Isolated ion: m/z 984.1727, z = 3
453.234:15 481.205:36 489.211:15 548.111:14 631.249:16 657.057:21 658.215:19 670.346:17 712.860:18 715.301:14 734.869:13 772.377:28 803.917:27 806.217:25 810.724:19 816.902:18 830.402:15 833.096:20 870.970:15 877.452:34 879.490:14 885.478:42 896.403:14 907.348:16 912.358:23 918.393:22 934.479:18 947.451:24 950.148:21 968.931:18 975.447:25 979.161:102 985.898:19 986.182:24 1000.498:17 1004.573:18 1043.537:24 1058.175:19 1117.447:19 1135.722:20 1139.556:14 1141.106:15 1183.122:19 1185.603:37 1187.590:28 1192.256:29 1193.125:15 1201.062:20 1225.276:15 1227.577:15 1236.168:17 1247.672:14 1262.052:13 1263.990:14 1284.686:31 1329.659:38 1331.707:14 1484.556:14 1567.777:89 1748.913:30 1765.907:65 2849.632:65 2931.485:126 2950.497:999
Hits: {"NNHGHIVTVASAAGHTVVPFLLAYC[Carbamidomethyl]SSK": 0.90}
Intensity explained: 53%
Bond coverage: 8 of 27
Source protein: Estradiol 17-beta-dehydrogenase 11 (Hsd17b11, Q9EQ06)
Location: 162-189
Species: Mus musculus
Order not fixed by the main ion series: N1-V7, T8-A10, S11-G14, H15-T16, P19-L22, A23-Y24, C25-K28
Peak annotations: y4 = 481.205, y6 = 715.301, y10 = 1185.603, y11 = 1284.686, b7 = 772.377, b10 = 1043.537, b14 = 1329.659, b16 = 1567.777, b18 = 1765.907, b18-NH3 = 1748.913, p = 2950.497

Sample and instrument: The sample was obtained from Mus musculus. Recorded for this sample: material: sperm from caudal epididymis; time: 8 weeks old; multiplexed genotypes: Tmem232 knockout and wild type. The protein sample was treated with trypsin for digestion. Mass spectrometer: timsTOF Pro. Fragments with a clear isotope pattern were recalculated as singly charged ions.